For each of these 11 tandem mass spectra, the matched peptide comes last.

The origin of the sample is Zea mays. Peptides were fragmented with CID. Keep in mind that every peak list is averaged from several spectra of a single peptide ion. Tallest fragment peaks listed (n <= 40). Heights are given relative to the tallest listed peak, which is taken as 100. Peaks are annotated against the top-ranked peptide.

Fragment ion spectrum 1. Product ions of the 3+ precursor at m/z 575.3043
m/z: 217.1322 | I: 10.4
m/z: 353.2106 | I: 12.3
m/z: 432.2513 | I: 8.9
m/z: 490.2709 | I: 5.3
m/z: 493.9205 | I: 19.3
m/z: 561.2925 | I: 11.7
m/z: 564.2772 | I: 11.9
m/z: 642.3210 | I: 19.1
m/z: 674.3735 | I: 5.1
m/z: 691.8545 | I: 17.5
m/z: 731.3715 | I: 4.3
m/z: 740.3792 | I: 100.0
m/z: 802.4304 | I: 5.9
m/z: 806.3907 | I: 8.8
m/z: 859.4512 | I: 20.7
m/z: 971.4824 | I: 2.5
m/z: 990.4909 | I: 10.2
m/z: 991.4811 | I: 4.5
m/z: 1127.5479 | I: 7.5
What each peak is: 432.2513 = y4, 561.2925 = y5, 674.3735 = y6, 802.4304 = y7, 859.4512 = y8, 990.4909 = y9, 1127.5479 = y10, 564.2772 = y10 2+, 642.3210 = y12 2+, 691.8545 = y13 2+, 740.3792 = y14 2+, 493.9205 = y14 3+, 731.3715 = y14-H2O 2+, 217.1322 = a2, 353.2106 = PVGV internal, 490.2709 = PVGVH internal, 991.4811 = y9 M+1
Peptide: IMPVGVHMGQLESGLR [0.99]
Elemental formula: C74H126N22O21S2 | Monoisotopic mass: 1722.8909 Da

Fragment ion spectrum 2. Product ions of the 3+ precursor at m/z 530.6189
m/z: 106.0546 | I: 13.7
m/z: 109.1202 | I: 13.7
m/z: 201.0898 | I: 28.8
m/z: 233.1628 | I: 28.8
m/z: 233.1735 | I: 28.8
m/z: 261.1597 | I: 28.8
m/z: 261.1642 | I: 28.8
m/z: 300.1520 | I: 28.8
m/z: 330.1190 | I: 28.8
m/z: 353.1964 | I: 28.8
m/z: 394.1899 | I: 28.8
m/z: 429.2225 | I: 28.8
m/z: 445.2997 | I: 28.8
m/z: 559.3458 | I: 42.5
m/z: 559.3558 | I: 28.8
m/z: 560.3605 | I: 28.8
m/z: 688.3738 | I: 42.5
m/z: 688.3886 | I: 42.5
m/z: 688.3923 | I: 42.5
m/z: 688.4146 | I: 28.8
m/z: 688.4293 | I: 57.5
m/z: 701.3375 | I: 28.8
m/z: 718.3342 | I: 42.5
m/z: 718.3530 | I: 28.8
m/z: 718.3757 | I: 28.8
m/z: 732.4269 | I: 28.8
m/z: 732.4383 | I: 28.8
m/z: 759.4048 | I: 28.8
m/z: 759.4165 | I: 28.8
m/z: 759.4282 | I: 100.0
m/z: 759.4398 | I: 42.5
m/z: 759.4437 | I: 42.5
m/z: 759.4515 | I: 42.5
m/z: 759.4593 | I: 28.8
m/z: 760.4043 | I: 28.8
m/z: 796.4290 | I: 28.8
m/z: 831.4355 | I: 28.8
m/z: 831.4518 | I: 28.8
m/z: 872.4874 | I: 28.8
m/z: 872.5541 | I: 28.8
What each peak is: 559.3458 = y5, 688.3886 = y6, 759.4282 = y7, 261.1597 = b2, 718.3342 = b6, 831.4355 = b7, 233.1628 = a2, 300.1520 = DLA internal
Peptide: LFAEEQLAEDLALK [0.90]
Elemental formula: C72H116N16O24 | Monoisotopic mass: 1588.8348 Da

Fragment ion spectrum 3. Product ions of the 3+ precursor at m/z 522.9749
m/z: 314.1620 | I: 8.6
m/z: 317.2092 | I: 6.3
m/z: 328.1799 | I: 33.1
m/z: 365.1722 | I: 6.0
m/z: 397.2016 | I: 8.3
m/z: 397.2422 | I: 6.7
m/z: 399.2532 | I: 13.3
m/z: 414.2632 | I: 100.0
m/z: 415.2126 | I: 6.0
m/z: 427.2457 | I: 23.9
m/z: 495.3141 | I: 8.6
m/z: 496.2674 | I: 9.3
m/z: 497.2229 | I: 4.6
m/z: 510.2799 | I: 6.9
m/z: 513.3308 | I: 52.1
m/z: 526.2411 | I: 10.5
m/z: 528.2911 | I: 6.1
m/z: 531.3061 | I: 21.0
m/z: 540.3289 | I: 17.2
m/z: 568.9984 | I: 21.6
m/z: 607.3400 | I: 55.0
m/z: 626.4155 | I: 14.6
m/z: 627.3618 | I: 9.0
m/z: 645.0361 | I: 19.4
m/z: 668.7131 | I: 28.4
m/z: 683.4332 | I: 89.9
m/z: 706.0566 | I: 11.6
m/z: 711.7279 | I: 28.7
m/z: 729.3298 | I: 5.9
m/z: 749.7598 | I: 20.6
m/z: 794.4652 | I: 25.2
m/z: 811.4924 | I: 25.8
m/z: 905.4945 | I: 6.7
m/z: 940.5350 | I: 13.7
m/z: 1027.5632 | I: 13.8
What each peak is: 317.2092 = y3, 414.2632 = y4, 513.3308 = y5, 626.4155 = y6, 683.4332 = y7, 811.4924 = y8, 940.5350 = y9, 1027.5632 = y10, 328.1799 = b3, 427.2457 = b4, 540.3289 = b5, 627.3618 = b6, 397.2422 = y4-NH3, 794.4652 = y8-NH3, 399.2532 = a4, 314.1620 = VDV internal, 415.2126 = DVLS internal
Peptide: IVDVLSEQGIVPGIK [0.99]
Elemental formula: C71H123N17O22 | Monoisotopic mass: 1565.9029 Da

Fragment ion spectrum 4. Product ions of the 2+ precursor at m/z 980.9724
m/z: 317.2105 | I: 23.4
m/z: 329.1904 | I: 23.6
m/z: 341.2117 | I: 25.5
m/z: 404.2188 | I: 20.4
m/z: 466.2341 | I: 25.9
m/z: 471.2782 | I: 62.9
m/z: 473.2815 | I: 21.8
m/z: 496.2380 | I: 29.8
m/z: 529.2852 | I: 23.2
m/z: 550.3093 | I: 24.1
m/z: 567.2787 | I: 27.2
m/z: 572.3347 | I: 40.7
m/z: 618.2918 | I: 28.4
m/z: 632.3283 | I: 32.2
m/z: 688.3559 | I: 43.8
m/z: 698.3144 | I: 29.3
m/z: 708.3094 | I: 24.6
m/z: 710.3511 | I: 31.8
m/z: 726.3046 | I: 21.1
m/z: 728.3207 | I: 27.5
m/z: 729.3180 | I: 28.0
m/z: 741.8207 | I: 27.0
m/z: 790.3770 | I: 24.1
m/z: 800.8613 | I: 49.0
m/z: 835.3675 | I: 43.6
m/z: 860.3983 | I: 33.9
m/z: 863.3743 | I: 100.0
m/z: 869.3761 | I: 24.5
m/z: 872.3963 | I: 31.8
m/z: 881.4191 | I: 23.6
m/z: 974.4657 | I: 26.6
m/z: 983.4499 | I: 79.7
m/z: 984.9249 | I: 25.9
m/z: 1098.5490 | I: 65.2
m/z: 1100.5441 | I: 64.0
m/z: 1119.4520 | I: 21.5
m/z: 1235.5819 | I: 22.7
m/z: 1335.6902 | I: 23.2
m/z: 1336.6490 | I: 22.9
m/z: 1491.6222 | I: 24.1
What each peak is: 317.2105 = y3, 471.2782 = y5, 572.3347 = y6, 1098.5490 = y11, 1235.5819 = y12, 618.2918 = y12 2+, 800.8613 = y15 2+, 726.3046 = b7, 863.3743 = b8, 872.3963 = b17 2+, 983.4499 = y10-H2O, 710.3511 = y14-H2O 2+, 708.3094 = b7-H2O, 698.3144 = a7, 835.3675 = a8
Peptide: GVGFYAMHPGWADTPGVAK [0.90]
Elemental formula: C91H129N23O24S | Monoisotopic mass: 1959.9302 Da

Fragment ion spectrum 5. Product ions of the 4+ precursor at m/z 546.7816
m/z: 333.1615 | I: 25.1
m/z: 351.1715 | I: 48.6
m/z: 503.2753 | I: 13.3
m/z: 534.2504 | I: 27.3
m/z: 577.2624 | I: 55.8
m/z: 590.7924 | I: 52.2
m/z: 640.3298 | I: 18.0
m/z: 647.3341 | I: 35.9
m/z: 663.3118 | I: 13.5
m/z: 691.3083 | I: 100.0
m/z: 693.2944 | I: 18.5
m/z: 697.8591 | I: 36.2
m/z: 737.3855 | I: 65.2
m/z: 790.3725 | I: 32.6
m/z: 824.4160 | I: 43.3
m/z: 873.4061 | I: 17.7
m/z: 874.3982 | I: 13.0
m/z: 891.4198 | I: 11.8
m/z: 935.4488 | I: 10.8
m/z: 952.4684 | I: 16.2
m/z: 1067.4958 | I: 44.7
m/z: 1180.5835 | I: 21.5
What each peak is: 503.2753 = y4, 640.3298 = y5, 737.3855 = y6, 824.4160 = y7, 952.4684 = y8, 1067.4958 = y9, 534.2504 = y9 2+, 1180.5835 = y10, 590.7924 = y10 2+, 647.3341 = y11 2+, 697.8591 = y12 2+, 351.1715 = b3, 577.2624 = b5, 691.3083 = b6, 790.3725 = b7, 891.4198 = b8, 935.4488 = y8-NH3, 333.1615 = b3-H2O, 873.4061 = b8-H2O, 874.3982 = b8-NH3, 663.3118 = a6
Peptide: HVNPENVTLLDQSPHQLDK [0.99]
Elemental formula: C94H150N28O32 | Monoisotopic mass: 2183.0971 Da

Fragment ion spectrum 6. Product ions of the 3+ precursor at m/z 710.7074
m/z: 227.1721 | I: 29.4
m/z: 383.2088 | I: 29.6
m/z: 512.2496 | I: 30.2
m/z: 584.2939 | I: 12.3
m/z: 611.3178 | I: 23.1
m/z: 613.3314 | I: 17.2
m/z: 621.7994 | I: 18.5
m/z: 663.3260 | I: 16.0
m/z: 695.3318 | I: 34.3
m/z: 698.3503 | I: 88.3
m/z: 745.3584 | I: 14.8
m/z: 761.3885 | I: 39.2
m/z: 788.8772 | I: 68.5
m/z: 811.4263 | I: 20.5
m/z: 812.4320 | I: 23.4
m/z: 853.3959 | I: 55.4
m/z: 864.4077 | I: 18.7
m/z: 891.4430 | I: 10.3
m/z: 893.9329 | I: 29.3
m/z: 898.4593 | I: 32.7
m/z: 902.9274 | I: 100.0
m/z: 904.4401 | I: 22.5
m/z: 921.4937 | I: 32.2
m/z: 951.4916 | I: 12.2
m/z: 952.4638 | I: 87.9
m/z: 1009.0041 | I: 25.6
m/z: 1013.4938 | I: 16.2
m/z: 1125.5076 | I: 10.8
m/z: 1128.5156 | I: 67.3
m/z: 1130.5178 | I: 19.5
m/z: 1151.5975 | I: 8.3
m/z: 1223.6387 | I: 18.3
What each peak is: 383.2088 = y3, 512.2496 = y4, 611.3178 = y5, 698.3503 = y6, 811.4263 = y7, 898.4593 = y8, 1013.4938 = y9, 1128.5156 = y10, 745.3584 = y13 2+, 788.8772 = y14 2+, 853.3959 = y15 2+, 902.9274 = y16 2+, 952.4638 = y17 2+, 1009.0041 = y18 2+, 227.1721 = b2, 893.9329 = y16-H2O 2+
Peptide: ILVVESTFLDDSISVEHAR [0.99]
Elemental formula: C94H152N24O32 | Monoisotopic mass: 2129.1004 Da

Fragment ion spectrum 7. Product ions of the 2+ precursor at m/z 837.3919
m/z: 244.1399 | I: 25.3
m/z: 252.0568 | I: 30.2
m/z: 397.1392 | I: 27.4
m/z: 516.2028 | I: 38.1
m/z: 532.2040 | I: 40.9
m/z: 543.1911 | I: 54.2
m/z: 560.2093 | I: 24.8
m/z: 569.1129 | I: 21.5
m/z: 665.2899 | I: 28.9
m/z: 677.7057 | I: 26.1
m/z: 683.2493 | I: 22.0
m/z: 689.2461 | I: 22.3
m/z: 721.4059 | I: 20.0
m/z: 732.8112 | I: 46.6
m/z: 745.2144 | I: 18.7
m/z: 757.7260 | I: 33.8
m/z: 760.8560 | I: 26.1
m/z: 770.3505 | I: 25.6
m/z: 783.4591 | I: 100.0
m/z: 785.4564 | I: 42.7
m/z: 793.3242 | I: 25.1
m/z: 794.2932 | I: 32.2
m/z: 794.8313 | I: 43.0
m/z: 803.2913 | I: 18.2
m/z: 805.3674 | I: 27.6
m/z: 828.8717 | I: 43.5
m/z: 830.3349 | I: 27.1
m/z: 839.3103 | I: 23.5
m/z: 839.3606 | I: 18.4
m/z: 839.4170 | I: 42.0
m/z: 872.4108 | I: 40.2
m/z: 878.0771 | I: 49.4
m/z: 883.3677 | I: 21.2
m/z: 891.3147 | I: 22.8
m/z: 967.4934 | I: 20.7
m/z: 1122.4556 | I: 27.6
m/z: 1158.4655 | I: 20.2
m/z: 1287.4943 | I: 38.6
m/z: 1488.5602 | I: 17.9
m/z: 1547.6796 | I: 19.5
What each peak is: 783.4591 = y7, 397.1392 = b4, 560.2093 = b5, 689.2461 = b6, 891.3147 = b8, 1158.4655 = b11, 1287.4943 = b12, 967.4934 = y9-H2O, 532.2040 = a5, 828.8717 = parent-NH3 2+
Peptide: HDGSYESDPAVEIVR [0.90]
Elemental formula: C71H108N20O27 | Monoisotopic mass: 1672.7693 Da | From protein: Histone acetyltransferase type B catalytic subunit (HAT1, Q8LPU4) | Position in protein: 151-165

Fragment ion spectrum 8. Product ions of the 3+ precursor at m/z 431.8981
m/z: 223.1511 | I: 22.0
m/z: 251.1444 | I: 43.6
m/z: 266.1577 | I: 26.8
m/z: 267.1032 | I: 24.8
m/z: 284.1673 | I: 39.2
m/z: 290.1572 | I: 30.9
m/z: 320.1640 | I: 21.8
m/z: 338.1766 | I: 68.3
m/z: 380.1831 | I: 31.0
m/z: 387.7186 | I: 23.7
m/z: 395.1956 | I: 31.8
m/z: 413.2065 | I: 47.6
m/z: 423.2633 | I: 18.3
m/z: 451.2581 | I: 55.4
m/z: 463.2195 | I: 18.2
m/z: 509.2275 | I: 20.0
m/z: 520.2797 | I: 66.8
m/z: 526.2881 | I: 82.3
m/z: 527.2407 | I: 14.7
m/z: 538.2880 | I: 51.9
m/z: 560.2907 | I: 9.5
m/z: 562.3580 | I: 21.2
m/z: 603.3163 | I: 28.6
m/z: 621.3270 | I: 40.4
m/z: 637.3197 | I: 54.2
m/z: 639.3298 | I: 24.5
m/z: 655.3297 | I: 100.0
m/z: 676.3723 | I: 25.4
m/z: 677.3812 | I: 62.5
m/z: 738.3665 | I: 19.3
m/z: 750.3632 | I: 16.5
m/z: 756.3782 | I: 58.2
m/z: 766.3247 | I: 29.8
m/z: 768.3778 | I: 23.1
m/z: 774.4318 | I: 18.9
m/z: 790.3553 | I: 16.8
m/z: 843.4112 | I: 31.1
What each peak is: 284.1673 = y2, 413.2065 = y3, 526.2881 = y4, 655.3297 = y5, 756.3782 = y6, 843.4112 = y7, 251.1444 = b2, 338.1766 = b3, 451.2581 = b4, 538.2880 = b5, 639.3298 = b6, 768.3778 = b7, 266.1577 = y2-H2O, 395.1956 = y3-H2O, 637.3197 = y5-H2O, 738.3665 = y6-H2O, 520.2797 = b5-H2O, 621.3270 = b6-H2O, 750.3632 = b7-H2O, 223.1511 = a2, 423.2633 = a4, 267.1032 = EH internal, 380.1831 = IEH internal, 509.2275 = EIEH internal
Peptide: HLSLSTEIEHK [0.99]
Elemental formula: C56H92N16O19 | Monoisotopic mass: 1292.6725 Da

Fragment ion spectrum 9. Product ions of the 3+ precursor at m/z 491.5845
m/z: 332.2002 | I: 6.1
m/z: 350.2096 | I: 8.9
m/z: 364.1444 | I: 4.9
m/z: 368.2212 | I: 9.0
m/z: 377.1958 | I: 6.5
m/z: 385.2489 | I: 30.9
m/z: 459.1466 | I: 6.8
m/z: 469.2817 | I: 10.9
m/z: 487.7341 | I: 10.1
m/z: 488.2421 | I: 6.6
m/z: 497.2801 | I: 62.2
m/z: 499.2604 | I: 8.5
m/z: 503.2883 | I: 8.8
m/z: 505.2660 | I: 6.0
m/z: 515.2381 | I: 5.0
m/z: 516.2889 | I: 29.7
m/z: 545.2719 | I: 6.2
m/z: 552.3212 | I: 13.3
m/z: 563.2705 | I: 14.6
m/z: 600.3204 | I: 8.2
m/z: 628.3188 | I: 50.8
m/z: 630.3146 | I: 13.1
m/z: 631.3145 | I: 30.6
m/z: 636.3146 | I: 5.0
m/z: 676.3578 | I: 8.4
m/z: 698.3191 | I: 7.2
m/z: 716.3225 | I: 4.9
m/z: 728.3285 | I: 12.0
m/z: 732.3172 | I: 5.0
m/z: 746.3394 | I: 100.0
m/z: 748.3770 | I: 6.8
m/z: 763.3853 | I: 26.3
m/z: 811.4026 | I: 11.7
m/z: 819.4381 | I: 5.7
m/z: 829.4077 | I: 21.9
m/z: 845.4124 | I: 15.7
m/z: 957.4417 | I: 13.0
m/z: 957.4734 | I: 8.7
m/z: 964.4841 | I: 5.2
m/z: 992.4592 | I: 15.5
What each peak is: 385.2489 = y3, 516.2889 = y4, 631.3145 = y5, 746.3394 = y6, 845.4124 = y7, 350.2096 = b3, 497.2801 = b4, 628.3188 = b5, 957.4417 = b8, 368.2212 = y3-NH3, 499.2604 = y4-NH3, 728.3285 = y6-H2O, 332.2002 = b3-H2O, 469.2817 = a4, 600.3204 = a5, 459.1466 = DDMP internal
Peptide: HVIFMVDDMPIR [0.99]
Elemental formula: C66H105N17O17S2 | Monoisotopic mass: 1471.7316 Da

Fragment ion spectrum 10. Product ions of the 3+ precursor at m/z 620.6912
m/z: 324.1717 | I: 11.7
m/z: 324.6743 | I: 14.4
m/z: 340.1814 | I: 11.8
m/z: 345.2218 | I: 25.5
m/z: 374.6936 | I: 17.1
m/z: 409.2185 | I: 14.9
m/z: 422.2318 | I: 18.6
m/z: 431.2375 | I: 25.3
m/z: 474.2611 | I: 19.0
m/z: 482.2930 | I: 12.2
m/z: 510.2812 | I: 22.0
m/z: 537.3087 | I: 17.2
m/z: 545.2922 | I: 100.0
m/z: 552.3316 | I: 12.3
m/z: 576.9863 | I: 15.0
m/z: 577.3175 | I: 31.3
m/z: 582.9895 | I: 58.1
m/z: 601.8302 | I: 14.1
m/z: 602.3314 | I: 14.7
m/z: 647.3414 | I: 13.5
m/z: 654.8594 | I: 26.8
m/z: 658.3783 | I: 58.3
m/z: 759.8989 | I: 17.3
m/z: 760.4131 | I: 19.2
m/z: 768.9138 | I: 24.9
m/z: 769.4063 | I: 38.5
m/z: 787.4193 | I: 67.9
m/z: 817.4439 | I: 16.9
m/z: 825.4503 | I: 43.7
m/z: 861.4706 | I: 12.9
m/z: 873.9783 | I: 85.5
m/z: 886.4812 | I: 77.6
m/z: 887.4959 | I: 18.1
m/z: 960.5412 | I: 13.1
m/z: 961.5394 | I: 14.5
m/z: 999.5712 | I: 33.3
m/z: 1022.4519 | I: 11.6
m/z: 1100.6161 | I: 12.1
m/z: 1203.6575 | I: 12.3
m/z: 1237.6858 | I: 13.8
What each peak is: 345.2218 = y3, 474.2611 = y4, 545.2922 = y5, 658.3783 = y6, 787.4193 = y7, 886.4812 = y8, 999.5712 = y9, 1100.6161 = y10, 1237.6858 = y11, 654.8594 = y12 2+, 768.9138 = y14 2+, 825.4503 = y15 2+, 873.9783 = y16 2+, 582.9895 = y16 3+, 552.3316 = b5, 760.4131 = b7, 861.4706 = b8, 431.2375 = b8 2+, 537.3087 = b10 2+, 601.8302 = b11 2+, 769.4063 = y7-H2O, 759.8989 = y14-H2O 2+, 422.2318 = b8-H2O 2+, 340.1814 = PLE internal, 409.2185 = VAHT internal, 510.2812 = PLEVA internal, 647.3414 = PLEVAH internal, 602.3314 = b11 2+ M+1, 887.4959 = y8 M+1
Peptide: IPLEVAHTLVEIAEVAR [0.99]
Elemental formula: C84H142N22O25 | Monoisotopic mass: 1859.0516 Da

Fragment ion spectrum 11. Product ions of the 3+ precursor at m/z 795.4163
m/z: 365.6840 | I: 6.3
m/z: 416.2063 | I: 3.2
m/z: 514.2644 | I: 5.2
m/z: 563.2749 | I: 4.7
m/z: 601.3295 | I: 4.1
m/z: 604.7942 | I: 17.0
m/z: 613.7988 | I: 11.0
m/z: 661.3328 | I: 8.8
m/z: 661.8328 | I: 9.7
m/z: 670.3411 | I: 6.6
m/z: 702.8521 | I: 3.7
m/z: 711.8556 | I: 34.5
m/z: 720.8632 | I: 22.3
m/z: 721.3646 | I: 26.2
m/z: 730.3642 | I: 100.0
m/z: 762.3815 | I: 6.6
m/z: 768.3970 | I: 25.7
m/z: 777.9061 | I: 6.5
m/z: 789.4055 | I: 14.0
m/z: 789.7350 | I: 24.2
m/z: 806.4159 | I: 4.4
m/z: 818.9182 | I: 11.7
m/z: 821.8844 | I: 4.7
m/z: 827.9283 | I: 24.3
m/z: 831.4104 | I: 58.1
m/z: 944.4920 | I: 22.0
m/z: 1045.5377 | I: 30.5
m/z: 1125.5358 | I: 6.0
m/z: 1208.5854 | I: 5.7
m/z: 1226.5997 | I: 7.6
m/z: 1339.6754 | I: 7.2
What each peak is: 730.3642 = y6, 365.6840 = y6 2+, 831.4104 = y7, 416.2063 = y7 2+, 944.4920 = y8, 1045.5377 = y9, 768.3970 = b7, 1125.5358 = b10, 563.2749 = b10 2+, 1226.5997 = b11, 613.7988 = b11 2+, 1339.6754 = b12, 670.3411 = b12 2+, 720.8632 = b13 2+, 827.9283 = b15 2+, 514.2644 = y9-H2O 2+, 1208.5854 = b11-H2O, 604.7942 = b11-H2O 2+, 661.3328 = b12-H2O 2+, 711.8556 = b13-H2O 2+, 818.9182 = b15-H2O 2+, 789.4055 = parent-H2O 3+, 789.7350 = parent-NH3 3+, 661.8328 = b12-H2O 2+ M+1, 721.3646 = b13 2+ M+1
Peptide: LAGELHFLDETITLTPEELSR [0.90]
Elemental formula: C106H170N26O36 | Monoisotopic mass: 2383.2271 Da